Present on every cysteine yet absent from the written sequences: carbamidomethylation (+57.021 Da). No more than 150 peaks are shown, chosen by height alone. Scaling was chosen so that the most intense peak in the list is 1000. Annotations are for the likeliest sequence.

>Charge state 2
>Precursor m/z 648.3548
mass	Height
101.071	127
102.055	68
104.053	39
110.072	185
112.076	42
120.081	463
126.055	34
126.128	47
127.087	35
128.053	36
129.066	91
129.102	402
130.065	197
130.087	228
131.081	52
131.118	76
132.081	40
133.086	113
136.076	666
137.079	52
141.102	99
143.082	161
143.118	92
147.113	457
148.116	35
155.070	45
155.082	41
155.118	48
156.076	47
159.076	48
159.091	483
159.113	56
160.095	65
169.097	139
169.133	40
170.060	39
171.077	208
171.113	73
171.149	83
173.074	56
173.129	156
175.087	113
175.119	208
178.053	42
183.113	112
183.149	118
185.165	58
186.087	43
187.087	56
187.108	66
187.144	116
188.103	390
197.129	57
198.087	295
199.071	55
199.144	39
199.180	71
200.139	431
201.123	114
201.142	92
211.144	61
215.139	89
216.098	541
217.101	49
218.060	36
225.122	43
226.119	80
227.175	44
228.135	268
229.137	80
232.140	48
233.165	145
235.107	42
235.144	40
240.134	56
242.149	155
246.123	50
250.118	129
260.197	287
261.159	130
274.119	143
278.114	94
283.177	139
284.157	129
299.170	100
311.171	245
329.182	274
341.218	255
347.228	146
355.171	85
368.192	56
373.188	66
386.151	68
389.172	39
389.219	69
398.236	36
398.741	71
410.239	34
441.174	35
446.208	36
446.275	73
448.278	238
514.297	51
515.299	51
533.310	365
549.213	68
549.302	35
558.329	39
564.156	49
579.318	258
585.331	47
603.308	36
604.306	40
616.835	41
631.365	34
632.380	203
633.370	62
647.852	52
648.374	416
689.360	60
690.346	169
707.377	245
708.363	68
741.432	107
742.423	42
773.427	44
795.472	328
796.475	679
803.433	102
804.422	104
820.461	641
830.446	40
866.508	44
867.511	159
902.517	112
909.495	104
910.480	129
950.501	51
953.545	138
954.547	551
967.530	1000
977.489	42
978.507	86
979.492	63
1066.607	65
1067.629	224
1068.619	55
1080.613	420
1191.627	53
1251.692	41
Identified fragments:
| m/z | ion |
|---|---|
| 147.11 | y1 +K |
| 260.20 | y2 +L |
| 347.23 | y3 +S |
| 448.28 | y4 +T |
| 579.32 | y5 +M |
| 707.38 | y6 +Q |
| 820.46 | y7 +L |
| 967.53 | y8 +F |
| 1080.61 | y9 +L |
| 216.10 | b2 +NT |
| 329.18 | b3 +L |
| 129.10 | y1-H2O |
| 130.09 | y1-NH3 |
| 689.36 | y6-H2O |
| 690.35 | y6-NH3 |
| 803.43 | y7-NH3 |
| 950.50 | y8-NH3 |
| 198.09 | b2-H2O |
| 199.07 | b2-NH3 |
| 311.17 | b3-H2O |
| 188.10 | a2 |
| 373.19 | internal-LQM |
| 389.22 | internal-FLQ |
| 101.07 | immonium Q |
| 104.05 | immonium M |
| 120.08 | immonium F |
| 148.12 | y1 isotope |
| 217.10 | b2 isotope |
Peptide: NTLFLQMTSLK, secure
Modifications: none
Chemical formula: C58H98N14O17S
Monoisotopic mass: 1294.6955 Da
Mass error: -0.4 ppm
Intensity explained: 36%
Bond coverage: 9 of 10
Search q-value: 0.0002

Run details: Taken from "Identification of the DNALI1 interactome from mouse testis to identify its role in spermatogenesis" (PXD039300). Origin (species): Mus musculus. Anti-DNALI1 immunoprecipitation from mouse testis was analysed by LC-MS/MS to identify DNALI1-interacting proteins during spermatogenesis. Testis from Dnali1 knockout mice served as the negative control for the wild-type pull-down. The protease here was trypsin. Processing: isotope clusters collapsed and converted to charge 1; other peaks left as measured.